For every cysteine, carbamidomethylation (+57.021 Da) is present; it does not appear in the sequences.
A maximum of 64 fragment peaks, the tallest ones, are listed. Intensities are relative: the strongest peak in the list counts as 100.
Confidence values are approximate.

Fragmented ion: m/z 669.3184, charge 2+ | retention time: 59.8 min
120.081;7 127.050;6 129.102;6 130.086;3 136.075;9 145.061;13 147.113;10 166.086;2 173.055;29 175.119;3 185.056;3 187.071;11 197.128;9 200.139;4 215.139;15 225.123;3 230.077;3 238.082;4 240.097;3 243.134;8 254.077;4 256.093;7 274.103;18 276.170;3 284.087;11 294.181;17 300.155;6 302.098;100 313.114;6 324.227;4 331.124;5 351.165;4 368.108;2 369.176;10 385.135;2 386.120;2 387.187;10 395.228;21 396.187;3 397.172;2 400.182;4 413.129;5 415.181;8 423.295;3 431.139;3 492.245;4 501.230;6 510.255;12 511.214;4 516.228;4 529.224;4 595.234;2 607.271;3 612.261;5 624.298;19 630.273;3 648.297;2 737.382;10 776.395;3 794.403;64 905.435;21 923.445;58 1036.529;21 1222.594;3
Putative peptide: N(deam)GEIEGLNDTFK (prob. 0.90)
Modified residues: deamidation on N1; Calculated monoisotopic mass: 1336.6147 Da; Protein's organism: Homo sapiens; Neutral mass: 1336.622 Da
Peak labels:
120.081;7[immonium F] 127.050;6[unassigned] 129.102;6[y1-H2O] 130.086;3[y1-NH3] 136.075;9[unassigned] 145.061;13[a2] 147.113;10[y1] 166.086;2[unassigned] 173.055;29[b2] 175.119;3[unassigned] 185.056;3[unassigned] 187.071;11[int(GE)] 197.128;9[unassigned] 200.139;4[unassigned] 215.139;15[int(EI-CO)] 225.123;3[int(EI-H2O)] 230.077;3[int(ND)] 238.082;4[unassigned] 240.097;3[unassigned] 243.134;8[int(EI)] 254.077;4[unassigned] 256.093;7[unassigned] 274.103;18[a3] 276.170;3[y2-H2O] 284.087;11[b3-H2O] 294.181;17[y2] 300.155;6[int(GEI)] 302.098;100[b3] 313.114;6[int(NDT-H2O)] 324.227;4[unassigned] 331.124;5[int(NDT)] 351.165;4[unassigned] 368.108;2[unassigned] 369.176;10[unassigned] 385.135;2[unassigned] 386.120;2[unassigned] 387.187;10[a4] 395.228;21[y3] 396.187;3[unassigned] 397.172;2[b4-H2O] 400.182;4[int(GLND)] 413.129;5[unassigned] 415.181;8[b4] 423.295;3[unassigned] 431.139;3[unassigned] 492.245;4[y4-H2O] 501.230;6[unassigned] 510.255;12[y4] 511.214;4[unassigned] 516.228;4[unassigned] 529.224;4[unassigned] 595.234;2[unassigned] 607.271;3[y5-NH3] 612.261;5[unassigned] 624.298;19[y5] 630.273;3[unassigned] 648.297;2[unassigned] 737.382;10[y6] 776.395;3[y7-H2O] 794.403;64[y7] 905.435;21[y8-H2O] 923.445;58[y8] 1036.529;21[y9] 1222.594;3[y11]

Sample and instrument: The sample comes from Homo sapiens. Conditions of this sample: clinical group: histologically normal; time: adult; material: B cells; extract: basic reversed-phase peptide fractionation; method: basic reversed-phase fractionation, LTQ Orbitrap Elite; fraction: 24. How were the ions fragmented? By HCD.